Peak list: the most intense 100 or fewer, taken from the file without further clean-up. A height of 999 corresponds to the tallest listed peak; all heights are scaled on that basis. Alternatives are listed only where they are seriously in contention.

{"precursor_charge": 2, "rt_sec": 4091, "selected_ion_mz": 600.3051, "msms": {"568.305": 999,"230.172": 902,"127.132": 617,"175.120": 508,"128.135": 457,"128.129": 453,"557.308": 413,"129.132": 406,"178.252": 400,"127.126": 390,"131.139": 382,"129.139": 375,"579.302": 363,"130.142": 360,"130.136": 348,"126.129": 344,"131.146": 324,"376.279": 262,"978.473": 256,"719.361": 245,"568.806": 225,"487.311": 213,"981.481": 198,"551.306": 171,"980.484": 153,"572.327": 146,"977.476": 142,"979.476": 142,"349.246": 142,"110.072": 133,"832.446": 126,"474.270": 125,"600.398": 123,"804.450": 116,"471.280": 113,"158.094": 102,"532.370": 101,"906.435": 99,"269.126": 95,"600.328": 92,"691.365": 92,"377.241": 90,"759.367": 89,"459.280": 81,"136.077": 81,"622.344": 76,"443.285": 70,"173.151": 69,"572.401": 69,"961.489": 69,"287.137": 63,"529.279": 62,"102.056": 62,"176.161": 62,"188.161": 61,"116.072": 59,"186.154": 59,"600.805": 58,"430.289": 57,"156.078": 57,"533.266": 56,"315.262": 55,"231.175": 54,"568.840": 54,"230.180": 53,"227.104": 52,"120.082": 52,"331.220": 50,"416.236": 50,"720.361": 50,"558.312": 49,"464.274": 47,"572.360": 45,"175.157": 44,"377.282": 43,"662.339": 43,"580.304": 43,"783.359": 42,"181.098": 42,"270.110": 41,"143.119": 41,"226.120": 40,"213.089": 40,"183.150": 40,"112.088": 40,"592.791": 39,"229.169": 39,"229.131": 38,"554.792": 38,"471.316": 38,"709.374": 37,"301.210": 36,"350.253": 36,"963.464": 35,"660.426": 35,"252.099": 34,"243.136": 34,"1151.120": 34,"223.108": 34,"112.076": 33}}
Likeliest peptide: (tmt)-FSDM(ox)GLER
Posterior probability: 99%
Chemical formula: C48[13C]4H83N12[15N]O17S; Share of listed intensity explained: 66%; Bonds covered: 6 of 7; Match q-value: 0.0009; Observed mass: 1198.596 Da; Specificity: one end was not made by the enzyme; Stretches of unproven order: L6-E7
Annotation: 102.056: Imm-E; 112.088: Imm-R-NH3; 120.082: Imm-F; 126.129: tag reporter; 127.126: tag reporter; 127.132: tag reporter; 128.129: tag reporter; 128.135: tag reporter; 129.132: tag reporter; 129.139: tag reporter; 130.136: tag reporter; 130.142: tag reporter; 131.139: tag reporter; 131.146: tag reporter; 158.094: y1-NH3; 175.120: y1; 230.172: tag ion; 231.175: tag ion M+1; 287.137: y2-NH3; 349.246: a1; 350.253: a1 M+1; 377.241: b1; 464.274: b2; 474.270: y4; 551.306: a3; 557.308: y5-CH4SO; 558.312: y5-CH4SO M+1; 568.305: p-CH4SO++; 568.806: p-CH4SO++ M+1; 579.302: b3; 580.304: b3 M+1; 662.339: b4-CH4SO; 719.361: b5-CH4SO; 720.361: b5-CH4SO M+1; 759.367: y7-CH4SO; 783.359: b5; 832.446: b6-CH4SO; 961.489: b7-CH4SO

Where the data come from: Material from Desulfitobacterium hafniense DCB-2 was analysed. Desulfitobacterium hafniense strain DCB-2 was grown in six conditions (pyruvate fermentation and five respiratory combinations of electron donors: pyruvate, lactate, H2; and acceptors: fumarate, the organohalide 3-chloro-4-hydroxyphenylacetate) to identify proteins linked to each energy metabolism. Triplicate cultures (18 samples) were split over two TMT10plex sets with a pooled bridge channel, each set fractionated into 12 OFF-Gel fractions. The sample: strain: DCB-2; material: cells; extract: OFF-Gel peptide fraction; fraction: 01. Proteins were proteolysed with trypsin. MS/MS on Orbitrap Fusion Lumos, fragmentation by HCD.